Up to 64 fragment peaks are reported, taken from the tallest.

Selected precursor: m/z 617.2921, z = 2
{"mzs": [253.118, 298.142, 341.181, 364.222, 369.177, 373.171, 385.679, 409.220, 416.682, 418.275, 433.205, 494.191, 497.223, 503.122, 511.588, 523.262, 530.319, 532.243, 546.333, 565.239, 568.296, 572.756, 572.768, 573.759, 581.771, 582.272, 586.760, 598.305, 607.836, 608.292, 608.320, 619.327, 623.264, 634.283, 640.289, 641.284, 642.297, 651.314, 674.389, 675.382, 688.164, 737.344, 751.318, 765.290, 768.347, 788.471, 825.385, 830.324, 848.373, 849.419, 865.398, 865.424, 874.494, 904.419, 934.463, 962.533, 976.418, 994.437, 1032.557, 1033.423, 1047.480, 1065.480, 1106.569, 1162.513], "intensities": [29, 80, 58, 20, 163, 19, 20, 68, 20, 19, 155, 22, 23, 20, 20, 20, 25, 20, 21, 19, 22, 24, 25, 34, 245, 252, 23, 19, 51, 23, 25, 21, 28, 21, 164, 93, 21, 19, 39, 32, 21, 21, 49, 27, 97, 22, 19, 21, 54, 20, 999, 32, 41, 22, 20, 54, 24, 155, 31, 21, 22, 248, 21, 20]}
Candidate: APAEPQGC(+71.04)SFR
Probability: 99%
Also possible: none in contention
PTMs: propionamide on C8
Elemental formula: C52H80N16O17S
Monoisotopic mass: 1232.5608 Da
Precursor mass error: +7.2 ppm
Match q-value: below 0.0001
Source protein: Centrosomal protein of 170 kDa protein B (CEP170B, Q9Y4F5)
Protein positions: 210-220
Taxon: Homo sapiens
Precursor neutral mass: 1232.570 Da
Order not shown by the fragments: S9-R11
Peak annotations: 298.14 int. PAE, 341.18 a4, 369.18 b4, 409.22 y3, 433.21 y7(2+), 572.77 y10-18(2+), 581.77 y10(2+), 582.27 y10(2+) iso1, 623.26 y5-17, 634.28 b7-17, 640.29 y5, 651.31 b7, 751.32 y6-17, 768.35 y6, 848.37 y7-17, 865.40 y7, 994.44 y8, 1065.48 y9

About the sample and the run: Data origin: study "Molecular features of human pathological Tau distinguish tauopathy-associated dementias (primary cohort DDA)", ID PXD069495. Species: Homo sapiens. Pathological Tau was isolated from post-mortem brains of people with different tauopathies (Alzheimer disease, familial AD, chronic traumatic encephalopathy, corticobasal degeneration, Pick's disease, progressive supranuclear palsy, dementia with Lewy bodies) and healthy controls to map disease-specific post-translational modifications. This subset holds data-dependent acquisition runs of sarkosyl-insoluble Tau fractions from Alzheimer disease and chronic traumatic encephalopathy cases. Recorded for this sample: material: cerebral cortex; clinical group: chronic traumatic encephalopathy; extract: sarkosyl-insoluble fraction. The digestion used trypsin. Tandem mass spectra were obtained on timsTOF Pro.